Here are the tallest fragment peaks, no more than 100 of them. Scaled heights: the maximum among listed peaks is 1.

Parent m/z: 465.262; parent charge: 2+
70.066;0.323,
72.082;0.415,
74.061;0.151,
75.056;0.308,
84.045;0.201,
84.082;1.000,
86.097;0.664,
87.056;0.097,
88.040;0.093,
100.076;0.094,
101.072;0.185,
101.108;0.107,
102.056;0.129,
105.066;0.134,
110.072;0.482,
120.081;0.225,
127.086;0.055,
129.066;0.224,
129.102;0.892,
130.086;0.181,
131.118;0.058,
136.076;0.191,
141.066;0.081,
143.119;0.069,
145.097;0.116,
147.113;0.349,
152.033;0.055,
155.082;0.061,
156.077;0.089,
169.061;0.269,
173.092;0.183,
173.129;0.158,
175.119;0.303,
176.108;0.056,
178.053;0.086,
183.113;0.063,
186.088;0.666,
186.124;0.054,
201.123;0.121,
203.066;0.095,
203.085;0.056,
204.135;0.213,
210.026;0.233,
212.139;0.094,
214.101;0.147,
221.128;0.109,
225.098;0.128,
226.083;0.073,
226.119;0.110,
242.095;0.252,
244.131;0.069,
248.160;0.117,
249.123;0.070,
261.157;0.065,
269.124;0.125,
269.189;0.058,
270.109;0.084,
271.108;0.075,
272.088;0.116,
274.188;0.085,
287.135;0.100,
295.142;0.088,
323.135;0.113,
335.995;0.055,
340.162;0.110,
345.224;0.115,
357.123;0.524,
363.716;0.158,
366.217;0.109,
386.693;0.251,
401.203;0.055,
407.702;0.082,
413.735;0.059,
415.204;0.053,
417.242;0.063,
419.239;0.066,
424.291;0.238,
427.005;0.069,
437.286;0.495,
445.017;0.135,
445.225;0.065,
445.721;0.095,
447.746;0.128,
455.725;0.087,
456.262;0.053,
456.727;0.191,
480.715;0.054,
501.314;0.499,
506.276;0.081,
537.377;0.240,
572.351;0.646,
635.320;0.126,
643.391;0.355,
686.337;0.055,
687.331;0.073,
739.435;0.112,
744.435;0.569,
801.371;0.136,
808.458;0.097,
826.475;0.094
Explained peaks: 175.119 y1, 274.188 y2, 345.224 y3, 501.314 y5, 572.351 y6, 643.391 y7, 744.435 y8, 186.088 b2, 287.135 b3, 363.716 y8-H2O^2, 169.061 b2-NH3, 269.124 b3-H2O, 270.109 b3-NH3, 340.162 b4-H2O, 226.119 internal TAA-H2O, 244.131 internal TAA, 72.082 imm(V), 74.061 imm(T), 84.045 imm(Q-NH3), 101.072 imm(Q)
Proposed peptide: GQTAAGVAVR
Estimated confidence: 0.99
Modifications: none
Molecular formula: C38H68N14O13
Monoisotopic mass: 928.5090 Da
Bonds covered: 7 of 9
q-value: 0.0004
Protein match: Eukaryotic translation initiation factor 5B (FUN12, P39730)
Location: 933-942
Stretches of unproven order: G1-Q2, G6-V7

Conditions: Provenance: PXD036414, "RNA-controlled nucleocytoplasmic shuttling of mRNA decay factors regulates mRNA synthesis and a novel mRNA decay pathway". Sample source (organism): Saccharomyces cerevisiae. Sample details: treatment: anti-FLAG pull-down (bait Xrn1-FLAG); extract: SDS-PAGE in-gel tryptic digest. Proteolysis: trypsin. Instrument = Q Exactive; fragmentation = HCD.